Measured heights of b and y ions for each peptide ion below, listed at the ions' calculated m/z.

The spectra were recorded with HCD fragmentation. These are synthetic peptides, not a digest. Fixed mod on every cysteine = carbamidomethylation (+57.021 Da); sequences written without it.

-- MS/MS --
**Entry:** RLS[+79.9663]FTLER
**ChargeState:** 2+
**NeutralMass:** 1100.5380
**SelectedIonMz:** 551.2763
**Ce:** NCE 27
m/z	intensidade	atribuição
175.119	999	y1
270.192	569	b2
304.162	120	y2
417.246	150	y3
518.293	210	y4
665.362	849	y5
832.360	300	y6
927.434	390	b7

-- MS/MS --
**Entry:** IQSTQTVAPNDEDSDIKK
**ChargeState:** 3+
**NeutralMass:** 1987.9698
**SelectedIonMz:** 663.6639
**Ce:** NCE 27
m/z	intensidade	atribuição
147.113	80	y1
242.150	528	b2
275.208	69	y2
329.182	69	b3
388.292	34	y3
558.288	46	b5
580.775	999	y10^2
590.351	46	y5
616.294	368	y11^2
659.336	126	b6
665.828	46	y12^2
705.378	46	y6
716.352	138	y13^2
758.404	69	b7
780.381	126	y14^2
829.441	23	b8
830.905	115	y15^2
834.420	92	y7
874.421	861	y16^2
938.450	103	y17^2
949.447	138	y8
1063.490	92	y9
1160.543	804	y10
1231.580	459	y11
1330.649	69	y12
1431.696	46	y13

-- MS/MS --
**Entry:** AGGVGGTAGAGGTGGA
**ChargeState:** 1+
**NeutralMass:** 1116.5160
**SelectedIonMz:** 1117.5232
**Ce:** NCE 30
m/z	intensidade	atribuição
204.098	134	y3
305.146	195	y4
342.177	158	b5
419.188	475	y6
490.226	329	y7
500.246	207	b7
547.247	999	y8
571.283	244	b8
618.284	865	y9
628.305	305	b9
699.342	402	b10
719.332	158	y10
756.363	171	b11
776.353	292	y11
813.385	171	b12
833.375	524	y12
914.433	171	b13
971.454	195	b14

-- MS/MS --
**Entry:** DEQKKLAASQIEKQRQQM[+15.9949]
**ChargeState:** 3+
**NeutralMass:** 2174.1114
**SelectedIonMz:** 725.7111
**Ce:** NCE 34
m/z	intensidade	atribuição
166.053	207	y1
245.077	344	b2
294.112	52	y2
373.135	172	b3
417.716	172	y6^2
482.237	121	y7^2
538.779	103	y8^2
550.291	155	b10^2
578.271	190	y4
602.809	52	y9^2
606.833	86	b11^2
629.325	155	b5
646.325	172	y10^2
671.354	172	b12^2
681.843	190	y11^2
706.330	431	y5
717.362	362	y12^2
735.402	69	b13^2
742.409	241	b6
773.904	758	y13^2
799.431	52	b14^2
813.446	69	b7
834.425	344	y6
837.951	999	y14^2
877.481	86	b15^2
884.484	86	b8
901.999	413	y15^2
941.511	86	b16^2
963.468	396	y7
1005.540	121	b17^2
1076.552	121	y8
1099.574	52	b10

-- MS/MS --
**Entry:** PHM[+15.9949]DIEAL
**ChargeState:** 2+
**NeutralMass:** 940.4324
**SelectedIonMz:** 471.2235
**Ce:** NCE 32
m/z	intensidade	atribuição
132.102	999	y1
203.139	460	y2
235.119	340	b2
249.094	140	b4^2
305.636	40	b5^2
370.158	120	b6^2
382.154	140	b3
497.181	679	b4
610.265	480	b5
739.308	500	b6
810.345	180	b7

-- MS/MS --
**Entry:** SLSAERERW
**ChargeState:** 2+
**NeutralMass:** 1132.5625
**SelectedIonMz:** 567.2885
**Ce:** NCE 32
m/z	intensidade	atribuição
201.123	749	b2
205.097	500	y1
323.675	500	y4^2
361.198	500	y2
465.244	999	b8^2
773.379	250	b7

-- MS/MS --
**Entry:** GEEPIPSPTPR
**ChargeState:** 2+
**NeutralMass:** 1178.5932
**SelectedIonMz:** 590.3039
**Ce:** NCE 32
m/z	intensidade	atribuição
187.071	200	b2
272.172	20	y2
316.114	50	b3
327.682	220	y6^2
384.224	10	y7^2
413.167	50	b4
432.751	30	y8^2
470.272	80	y4
526.251	40	b5
557.304	40	y5
654.357	999	y6
767.441	40	y7
864.494	330	y8
993.536	20	y9

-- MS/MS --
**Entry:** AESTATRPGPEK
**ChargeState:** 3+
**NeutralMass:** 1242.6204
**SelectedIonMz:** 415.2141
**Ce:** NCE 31
m/z	intensidade	atribuição
147.113	305	y1
201.087	555	b2
276.155	14	y2
288.119	28	b3
342.195	28	y6^2
373.208	97	y3
392.719	139	y7^2
428.238	389	y8^2
430.230	83	y4
478.762	444	y9^2
522.278	999	y10^2
527.282	375	y5
586.799	125	y11^2
683.383	111	y6
784.431	402	y7
855.468	721	y8
956.516	97	y9
1043.548	28	y10

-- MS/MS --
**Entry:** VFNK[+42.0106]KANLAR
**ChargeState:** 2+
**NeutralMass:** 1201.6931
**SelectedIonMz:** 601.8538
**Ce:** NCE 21
m/z	intensidade	atribuição
175.119	180	y1
246.156	50	y2
247.144	150	b2
359.240	190	y3
421.764	40	y7^2
473.283	180	y4
478.785	999	y8^2
479.279	210	b8^2
531.293	300	b4
544.320	609	y5
552.320	669	y9^2
659.388	50	b5
672.415	490	y6
730.425	130	b6
842.521	200	y7
844.468	40	b7
956.564	330	y8
957.552	120	b8
1028.589	60	b9

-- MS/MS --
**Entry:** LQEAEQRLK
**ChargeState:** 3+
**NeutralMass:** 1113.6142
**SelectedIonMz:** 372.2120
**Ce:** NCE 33
m/z	intensidade	atribuição
147.113	519	y1
242.150	140	b2
260.197	120	y2
272.682	70	y4^2
337.203	130	y5^2
371.193	40	b3
372.722	310	y6^2
437.243	80	y7^2
544.357	999	y4
673.399	659	y5
744.436	839	y6
873.479	160	y7

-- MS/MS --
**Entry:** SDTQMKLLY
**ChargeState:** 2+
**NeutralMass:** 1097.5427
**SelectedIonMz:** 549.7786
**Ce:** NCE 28
m/z	intensidade	atribuição
182.081	999	y1
295.165	350	y2
346.158	40	b6^2
402.700	210	b7^2
459.242	110	b8^2
536.344	70	y4
563.213	110	b5
691.308	190	b6
804.392	839	b7
917.476	609	b8

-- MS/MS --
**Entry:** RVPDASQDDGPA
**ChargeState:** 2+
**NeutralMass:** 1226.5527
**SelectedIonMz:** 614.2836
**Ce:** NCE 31
m/z	intensidade	atribuição
187.108	999	y2
244.129	290	y3
256.177	330	b2
359.156	40	y4
468.257	140	b4
474.183	40	y5
521.233	40	b10^2
539.294	190	b5
569.760	30	b11^2
626.326	130	b6
689.274	20	y7
754.384	220	b7
869.411	190	b8
972.391	100	y10
984.438	360	b9
1041.460	839	b10

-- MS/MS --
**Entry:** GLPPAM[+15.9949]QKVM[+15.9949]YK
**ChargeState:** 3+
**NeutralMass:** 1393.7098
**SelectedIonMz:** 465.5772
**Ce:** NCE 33
m/z	intensidade	atribuição
147.113	314	y1
171.113	191	b2
310.176	191	y2
457.212	146	y3
480.238	90	y7^2
515.757	157	y8^2
556.280	225	y4
564.283	999	y9^2
612.809	606	y10^2
669.351	67	y11^2
684.375	90	y5
812.433	79	y6
959.469	56	y7
1030.506	56	y8
1127.559	22	y9